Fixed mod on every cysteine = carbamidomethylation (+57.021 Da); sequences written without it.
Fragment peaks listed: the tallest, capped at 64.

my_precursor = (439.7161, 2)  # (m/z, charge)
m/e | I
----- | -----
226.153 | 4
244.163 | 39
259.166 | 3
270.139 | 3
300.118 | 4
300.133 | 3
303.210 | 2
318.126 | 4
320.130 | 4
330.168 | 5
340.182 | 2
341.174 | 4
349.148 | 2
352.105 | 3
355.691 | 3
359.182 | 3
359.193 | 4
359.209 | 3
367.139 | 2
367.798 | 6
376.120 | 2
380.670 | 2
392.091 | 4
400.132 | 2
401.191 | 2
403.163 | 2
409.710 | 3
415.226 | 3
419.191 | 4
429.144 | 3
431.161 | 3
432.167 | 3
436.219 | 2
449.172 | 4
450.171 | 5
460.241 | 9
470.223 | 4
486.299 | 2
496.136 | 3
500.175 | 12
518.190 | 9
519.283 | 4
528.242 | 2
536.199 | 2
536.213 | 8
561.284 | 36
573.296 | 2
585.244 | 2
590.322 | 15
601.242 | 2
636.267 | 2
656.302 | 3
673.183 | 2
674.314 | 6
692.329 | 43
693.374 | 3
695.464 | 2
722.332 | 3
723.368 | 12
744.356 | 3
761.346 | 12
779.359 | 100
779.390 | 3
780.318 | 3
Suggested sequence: VSMTTDPK
Assignment confidence: almost certain, 99%
Alternatives: none in contention
PTMs: none; Formula: C36H63N9O14S; Monoisotopic mass: 877.4215 Da; Share of listed intensity explained: 60%; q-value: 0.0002; From protein: Ornithine carbamoyltransferase (argF, Q9A653); Location: 209-216; Taxon: Caulobacter vibrioides; Observed mass: 877.418 Da; Residues the ladder does not order: P7-K8
Fragment assignments:
y2	244.16
y3	359.19
y4	460.24
y5	561.28
y6	692.33
y7	779.36
b4	419.19
y2-H2O	226.15
y6-H2O	674.31
y7-H2O	761.35
b3-H2O	300.13
b4-H2O	401.19
int. TTD-H2O	300.12
int. TTD	318.13
int. MTTD	449.17

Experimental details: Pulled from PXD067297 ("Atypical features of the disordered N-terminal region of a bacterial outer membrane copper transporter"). The analysed material came from Caulobacter vibrioides NA1000. Recorded for this sample: strain: NA1000; medium: PYE. Digestion was done with trypsin. The data come from timsTOF Pro.